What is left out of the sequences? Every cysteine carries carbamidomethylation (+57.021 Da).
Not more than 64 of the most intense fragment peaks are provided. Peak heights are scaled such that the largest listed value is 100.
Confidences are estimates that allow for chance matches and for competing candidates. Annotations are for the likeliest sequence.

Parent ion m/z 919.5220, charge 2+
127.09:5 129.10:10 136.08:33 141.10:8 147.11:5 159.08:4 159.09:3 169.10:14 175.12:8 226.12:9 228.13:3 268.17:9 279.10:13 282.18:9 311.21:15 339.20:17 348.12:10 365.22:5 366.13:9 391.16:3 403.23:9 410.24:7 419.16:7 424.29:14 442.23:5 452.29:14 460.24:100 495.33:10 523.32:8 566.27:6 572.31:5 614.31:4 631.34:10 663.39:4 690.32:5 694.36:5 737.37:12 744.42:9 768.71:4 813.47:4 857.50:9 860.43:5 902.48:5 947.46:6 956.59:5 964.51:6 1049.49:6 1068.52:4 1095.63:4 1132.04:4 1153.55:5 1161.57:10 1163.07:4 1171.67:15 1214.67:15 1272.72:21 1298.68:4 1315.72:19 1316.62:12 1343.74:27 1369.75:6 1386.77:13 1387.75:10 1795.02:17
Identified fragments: y1-H2O 129.10, y1 147.11, internal-GPA 226.12, b3 268.17, internal-PAL 282.18, a4 311.21, b4 339.20, a5 424.29, y4-H2O 442.23, b5 452.29, y4 460.24, a6 495.33, b6 523.32, y5-NH3 614.31, y5 631.34, b8-H2O 663.39, y6 744.42, y7 857.50, y8 956.59, b11-NH3 964.51, y11 1214.67, y12 1315.72, y13 1386.77
Best candidate: LGPALATGNSVILK[Carbamyl]PSEK
Estimated probability: 90%
Other candidates: -
Modifications: carbamylation on K14; Mass error: -0.8 ppm; Intensity explained: 48%; Bonds covered: 11 of 17; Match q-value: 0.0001

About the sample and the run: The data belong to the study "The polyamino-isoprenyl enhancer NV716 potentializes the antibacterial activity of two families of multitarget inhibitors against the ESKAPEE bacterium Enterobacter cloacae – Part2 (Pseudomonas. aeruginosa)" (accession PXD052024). The sample under study is from Pseudomonas aeruginosa BWHPSA046. Sample details: strain: PAO1; material: total cell lysate; extract: streptavidin enrichment of desthiobiotin-clicked proteins. The enzyme used for digestion was trypsin. Spectra from Q Exactive Plus. Fragment m/z values are singly charged equivalents where a charge could be assigned, and as recorded otherwise.